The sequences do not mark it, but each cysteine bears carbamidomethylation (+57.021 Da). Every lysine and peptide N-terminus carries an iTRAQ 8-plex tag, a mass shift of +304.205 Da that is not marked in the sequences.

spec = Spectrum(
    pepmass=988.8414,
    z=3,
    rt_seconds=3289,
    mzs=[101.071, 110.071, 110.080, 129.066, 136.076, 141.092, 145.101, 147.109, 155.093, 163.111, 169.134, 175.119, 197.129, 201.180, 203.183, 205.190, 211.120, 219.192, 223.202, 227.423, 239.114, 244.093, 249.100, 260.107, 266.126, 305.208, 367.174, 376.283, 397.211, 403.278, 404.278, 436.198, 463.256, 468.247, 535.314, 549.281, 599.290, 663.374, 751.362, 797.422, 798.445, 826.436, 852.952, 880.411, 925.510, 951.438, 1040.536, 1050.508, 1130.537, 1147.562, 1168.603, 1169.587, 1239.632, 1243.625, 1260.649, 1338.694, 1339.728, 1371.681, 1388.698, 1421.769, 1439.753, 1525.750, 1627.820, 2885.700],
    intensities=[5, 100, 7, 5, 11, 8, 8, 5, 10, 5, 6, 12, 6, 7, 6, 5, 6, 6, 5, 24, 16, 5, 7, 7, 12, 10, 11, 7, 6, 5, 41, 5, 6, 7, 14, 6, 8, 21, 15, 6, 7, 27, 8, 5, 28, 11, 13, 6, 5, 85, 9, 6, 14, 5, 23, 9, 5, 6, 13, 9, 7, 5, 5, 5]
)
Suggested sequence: VMQYVN[Deamidated]GAAVTHQLPVAEAMLTCR
Certainty: 0.99
Modifications: deamidation on N6
Mass error: +1.7 ppm
Protein: Phosphofurin acidic cluster sorting protein 1 (PACS1, A0A8C2R5D6)
Position in protein: 710-733
Species: Capra hircus
Order taken from the database: G7-A8, A19-M20, T22-C23
Marked peaks:
y1	175.12
y3	436.20
y4	549.28
y6	751.36
y7	880.41
y8	951.44
y9	1050.51
y10	1147.56
y11	1260.65
y12	1388.70
y13	1525.75
b1	404.28
b2	535.31
b3	663.37
b4	826.44
b5	925.51
b6	1040.54
b8	1168.60
b9	1239.63
b10	1338.69
b11	1439.75
b13^2+	852.95
y6-18^2+	367.17
y10-17	1130.54
y11-17	1243.63
y12-17	1371.68
a1	376.28
a4	798.45
int(GA)	129.07
int(PV-28)	169.13
int(PV)	197.13
int(TH-28)	211.12
int(TH)	239.11
int(N[Deamidated]GA)	244.09
int(MQ)	260.11
int(HQ)	266.13
int(PVAE)	397.21
int(PVAEA)	468.25
imm. Q	101.07
imm. H	110.07
imm. Y	136.08

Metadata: Sample source (organism): Capra hircus. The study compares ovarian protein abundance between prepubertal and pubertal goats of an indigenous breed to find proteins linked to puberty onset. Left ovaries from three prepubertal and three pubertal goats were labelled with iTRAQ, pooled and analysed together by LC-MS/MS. Recorded for this sample: strain: Anhui white goat; material: ovary; itraq mix: prepubertal and pubertal ovaries. Digestion was done with trypsin. Mass spectrometer: Q Exactive HF.